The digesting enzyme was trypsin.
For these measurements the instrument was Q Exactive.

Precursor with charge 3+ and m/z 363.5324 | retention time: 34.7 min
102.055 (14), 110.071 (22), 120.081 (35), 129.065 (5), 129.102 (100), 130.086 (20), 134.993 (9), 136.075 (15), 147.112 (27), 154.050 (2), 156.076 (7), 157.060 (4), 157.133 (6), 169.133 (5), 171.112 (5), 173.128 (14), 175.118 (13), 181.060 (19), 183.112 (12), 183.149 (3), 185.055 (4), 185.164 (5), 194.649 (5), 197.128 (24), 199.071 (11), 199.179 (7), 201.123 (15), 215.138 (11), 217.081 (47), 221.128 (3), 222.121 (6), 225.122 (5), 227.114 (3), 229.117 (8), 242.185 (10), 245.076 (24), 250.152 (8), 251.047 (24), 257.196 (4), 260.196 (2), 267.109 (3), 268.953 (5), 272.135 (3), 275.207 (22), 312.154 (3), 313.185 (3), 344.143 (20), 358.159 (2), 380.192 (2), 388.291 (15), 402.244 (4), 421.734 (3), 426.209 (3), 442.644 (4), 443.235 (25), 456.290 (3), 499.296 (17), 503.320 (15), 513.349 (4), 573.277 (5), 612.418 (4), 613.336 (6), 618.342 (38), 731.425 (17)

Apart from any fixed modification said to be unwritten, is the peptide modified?
Negative.

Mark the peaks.
- y1, 147.112
- y2, 275.207
- y3, 388.291
- y3^2, 194.649
- y4, 503.320
- y5, 618.342
- y6, 731.425
- b2, 229.117
- b3, 358.159
- y1-H2O, 129.102
- y1-NH3, 130.086
- y2-H2O, 257.196
- y7-H2O^2, 421.734
- a2, 201.123
- internal-IDD, 344.143
- immonium E, 102.055

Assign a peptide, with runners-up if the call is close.
LDEIDDLKK [very strong, 99%]

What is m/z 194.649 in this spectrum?
Peak m/z 194.649 -> y3^2: the last 3 residues (LKK), charge 2+.

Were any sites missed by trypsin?
1 in total, after K8.

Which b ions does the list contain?
b2 and b3.